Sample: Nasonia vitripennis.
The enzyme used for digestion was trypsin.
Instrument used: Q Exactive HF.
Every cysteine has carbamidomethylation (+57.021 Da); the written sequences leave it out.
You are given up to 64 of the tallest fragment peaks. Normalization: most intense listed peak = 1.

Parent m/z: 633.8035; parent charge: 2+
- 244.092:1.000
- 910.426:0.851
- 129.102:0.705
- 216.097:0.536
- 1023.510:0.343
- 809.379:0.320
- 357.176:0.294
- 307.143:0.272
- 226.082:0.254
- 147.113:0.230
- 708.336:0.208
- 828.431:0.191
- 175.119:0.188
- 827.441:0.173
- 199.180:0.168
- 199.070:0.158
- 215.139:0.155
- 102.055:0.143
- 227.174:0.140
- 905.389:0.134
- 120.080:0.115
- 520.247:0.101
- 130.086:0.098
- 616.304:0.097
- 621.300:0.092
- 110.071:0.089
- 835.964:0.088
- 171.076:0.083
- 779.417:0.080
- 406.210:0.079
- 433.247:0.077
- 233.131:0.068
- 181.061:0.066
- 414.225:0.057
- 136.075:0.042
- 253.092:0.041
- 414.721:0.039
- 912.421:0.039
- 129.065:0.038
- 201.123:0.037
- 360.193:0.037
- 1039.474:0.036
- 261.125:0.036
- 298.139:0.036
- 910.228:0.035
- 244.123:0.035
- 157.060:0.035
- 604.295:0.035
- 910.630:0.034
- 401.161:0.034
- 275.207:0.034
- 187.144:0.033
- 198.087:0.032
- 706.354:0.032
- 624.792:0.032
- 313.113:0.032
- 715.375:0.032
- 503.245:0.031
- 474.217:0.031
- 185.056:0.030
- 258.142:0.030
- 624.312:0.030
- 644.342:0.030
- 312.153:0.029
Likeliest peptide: NEITTSTNVCK
How sure: high, 99%
Modified residues: only the fixed ones; Monoisotopic mass: 1265.5922 Da; Cleavages seen: 8 of 10; Observed mass: 1265.592 Da
Annotation: 102.055 = Imm-E | 129.102 = y1-H2O | 130.086 = y1-NH3 | 147.113 = y1 | 187.144 = IT-CO internal | 215.139 = IT internal | 216.097 = a2 | 226.082 = b2-H2O | 244.092 = b2 | 307.143 = y2 | 357.176 = b3 | 406.210 = y3 | 621.300 = y5 | 624.792 = p-H2O^2 | 708.336 = y6 | 809.379 = y7 | 910.426 = y8 | 1023.510 = y9